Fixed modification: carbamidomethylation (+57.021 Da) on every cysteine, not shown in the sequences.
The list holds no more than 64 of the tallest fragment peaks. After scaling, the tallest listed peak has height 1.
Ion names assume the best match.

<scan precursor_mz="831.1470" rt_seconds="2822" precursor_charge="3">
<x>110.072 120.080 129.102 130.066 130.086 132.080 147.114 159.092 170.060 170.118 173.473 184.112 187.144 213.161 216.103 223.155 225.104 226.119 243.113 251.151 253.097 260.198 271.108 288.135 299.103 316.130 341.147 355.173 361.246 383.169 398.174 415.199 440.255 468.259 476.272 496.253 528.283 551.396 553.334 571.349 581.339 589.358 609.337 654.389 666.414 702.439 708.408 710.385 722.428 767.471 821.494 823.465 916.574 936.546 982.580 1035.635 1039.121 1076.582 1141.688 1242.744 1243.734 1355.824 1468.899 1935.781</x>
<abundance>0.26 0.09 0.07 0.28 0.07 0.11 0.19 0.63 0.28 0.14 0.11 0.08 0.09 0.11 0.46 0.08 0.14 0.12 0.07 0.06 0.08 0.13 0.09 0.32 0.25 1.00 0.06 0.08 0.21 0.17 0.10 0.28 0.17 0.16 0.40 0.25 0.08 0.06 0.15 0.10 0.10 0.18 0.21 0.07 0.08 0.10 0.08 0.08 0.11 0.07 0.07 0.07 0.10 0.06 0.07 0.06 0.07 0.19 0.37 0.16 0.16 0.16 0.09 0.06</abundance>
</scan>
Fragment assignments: y1 +K (147.114), y2 +L (260.198), y3 +T (361.246), y4 +D (476.272), y5 +L (589.358), y6 +L (702.439), y7 +K[hydroxyisobutyryl] (916.574), y9 +PQ (1141.688), y9++ (571.349), y10 +T (1242.744), y11 +L (1355.824), y12 +I (1468.899), y17++ (982.580), y18++ +L (1039.121), b2 +WE (316.130), b3 +V (415.199), b4 +L (528.283), y1-H2O (129.102), y1-NH3 (130.086), a2 (288.135), int VL (213.161), int HI-CO (223.155), int PQ (226.119), int HI (251.151), int GSTH (383.169), int PQK[hydroxyisobutyryl] (440.255), int PQK[hydroxyisobutyryl]L (553.334), imm. H (110.072), imm. W (159.092)
Candidate: WEVLIGSTHILTPQK[hydroxyisobutyryl]LLDTLK
Certainty: fairly high
Not ruled out: none
Modified residues: hydroxyisobutyrylation on K15
Chemical formula: C116H191N27O33
Theoretical neutral mass: 2490.4098 Da
Mass error: +3.8 ppm
Share of listed intensity explained: 57%
Backbone bonds with an ion: 14 of 20
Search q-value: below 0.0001
Protein match: Syntaxin-binding protein 1 (Stxbp1, O08599)
Residues: 563-583
Organism: Mus musculus
Observed mass: 2490.419 Da

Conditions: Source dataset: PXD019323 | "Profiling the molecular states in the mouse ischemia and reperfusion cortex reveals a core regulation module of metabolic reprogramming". The sample was obtained from Mus musculus. The peptides come from proteins digested with trypsin. The spectra come from Q Exactive Plus, and fragmentation was by HCD.